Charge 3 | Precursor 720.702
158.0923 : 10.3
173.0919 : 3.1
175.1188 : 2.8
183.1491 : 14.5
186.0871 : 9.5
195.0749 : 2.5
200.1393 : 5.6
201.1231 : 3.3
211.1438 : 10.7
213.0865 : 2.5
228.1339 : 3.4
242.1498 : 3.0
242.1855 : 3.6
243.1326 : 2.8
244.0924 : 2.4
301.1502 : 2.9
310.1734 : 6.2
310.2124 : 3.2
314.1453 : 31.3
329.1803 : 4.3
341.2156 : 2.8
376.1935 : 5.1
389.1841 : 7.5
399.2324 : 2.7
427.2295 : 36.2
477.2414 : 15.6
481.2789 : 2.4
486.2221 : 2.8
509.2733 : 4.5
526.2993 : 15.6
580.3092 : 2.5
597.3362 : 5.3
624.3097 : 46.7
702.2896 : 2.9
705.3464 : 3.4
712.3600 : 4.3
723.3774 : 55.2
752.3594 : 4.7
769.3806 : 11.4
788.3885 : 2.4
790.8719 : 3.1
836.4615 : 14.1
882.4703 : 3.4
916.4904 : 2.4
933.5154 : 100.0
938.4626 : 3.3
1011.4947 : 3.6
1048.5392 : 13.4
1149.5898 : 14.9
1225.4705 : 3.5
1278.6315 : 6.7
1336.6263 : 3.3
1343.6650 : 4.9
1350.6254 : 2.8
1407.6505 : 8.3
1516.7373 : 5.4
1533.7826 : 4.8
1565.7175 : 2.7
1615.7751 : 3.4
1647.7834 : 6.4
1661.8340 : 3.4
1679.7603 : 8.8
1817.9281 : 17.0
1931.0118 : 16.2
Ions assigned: y1 +R = 175.1188; y3 +SN = 376.1935; y4 +T = 477.2414; y5 +F = 624.3097; y6 +V = 723.3774; y7 +I = 836.4615; y8 +P = 933.5154; y9 +D = 1048.5392; y10 +T = 1149.5898; y11 +E = 1278.6315; b2 +[Carbamidomethyl]-GA = 186.0871; b3 +Q = 314.1453; b4 +L = 427.2295; b5 +V = 526.2993; b6 +A = 597.3362; b7 +D = 712.3600; b8 +G = 769.3806; b9 +L = 882.4703; y8-NH3 = 916.4904; b5-NH3 = 509.2733; b6-NH3 = 580.3092; b8-NH3 = 752.3594; a2 = 158.0923; a4 = 399.2324; int(PI-CO) = 183.1491; int(PI) = 211.1438; int(DP) = 213.0865; int(QL) = 242.1498; int(LE) = 243.1326; int(ADG) = 244.0924; int(PIV) = 310.2124; int(QLV) = 341.2156
Plausible peptides:
#1 [Carbamidomethyl]-GAQLVADGLETDPIVFTSNR (prob. 0.70)

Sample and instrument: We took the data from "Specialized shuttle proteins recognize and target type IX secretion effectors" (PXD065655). The sample derives from Flavobacterium johnsoniae. Sample details: strain: CJ1827 (streptomycin-resistant derivative of ATCC 17061); material: cell lysate; medium: Casitone Yeast Extract (CYE); extract: anti-GFP co-immunoprecipitation after DSSO cross-linking. Peptides were produced with trypsin as the protease. The instrument used was Q Exactive Plus. Fragments with a clear isotope pattern were recalculated as singly charged ions.